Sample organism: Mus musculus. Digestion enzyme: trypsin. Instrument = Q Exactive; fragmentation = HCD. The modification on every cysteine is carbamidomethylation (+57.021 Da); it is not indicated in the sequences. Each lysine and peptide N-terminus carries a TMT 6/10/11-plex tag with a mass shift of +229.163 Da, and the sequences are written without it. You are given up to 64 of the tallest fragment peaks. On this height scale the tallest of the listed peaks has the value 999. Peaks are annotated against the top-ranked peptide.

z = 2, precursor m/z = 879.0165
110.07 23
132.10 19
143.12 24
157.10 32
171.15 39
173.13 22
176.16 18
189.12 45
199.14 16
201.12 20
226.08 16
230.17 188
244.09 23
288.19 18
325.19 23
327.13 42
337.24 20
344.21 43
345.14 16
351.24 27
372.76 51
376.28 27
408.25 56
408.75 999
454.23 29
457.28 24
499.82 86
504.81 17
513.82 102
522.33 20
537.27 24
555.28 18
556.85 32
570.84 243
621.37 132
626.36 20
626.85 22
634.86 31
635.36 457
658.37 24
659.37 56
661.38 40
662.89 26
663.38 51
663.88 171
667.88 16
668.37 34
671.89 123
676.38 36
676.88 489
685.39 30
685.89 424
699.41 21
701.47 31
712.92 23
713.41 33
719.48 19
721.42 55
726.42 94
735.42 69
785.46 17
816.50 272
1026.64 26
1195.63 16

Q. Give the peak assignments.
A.
  132.10 y1+ +L
  189.12 y2+ +G
  288.19 y3+ +V
  344.21 b1+ +N
  701.47 b2+ +K
  816.50 b3+ +D
  1026.64 b5+ +PL
  570.84 b6++ +N
  635.36 b7++ +E
  685.89 b8++ +T
  735.42 b9++ +V
  626.36 b7-H2O++
  626.85 b7-NH3++
  676.88 b8-H2O++
  726.42 b9-H2O++
  157.10 int(VG)
  171.15 int(VV-CO)
  173.13 int(TV-CO)
  199.14 int(VV)
  201.12 int(TV)
  226.08 int(NE-H2O)
  244.09 int(NE)
  325.19 int(PLN)
  327.13 int(NET-H2O)
  345.14 int(NET)
  454.23 int(PLNE)
  555.28 int(PLNET)
  230.17 tag ion

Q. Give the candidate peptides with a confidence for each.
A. NKDPLNETVVGL [confident, 99%]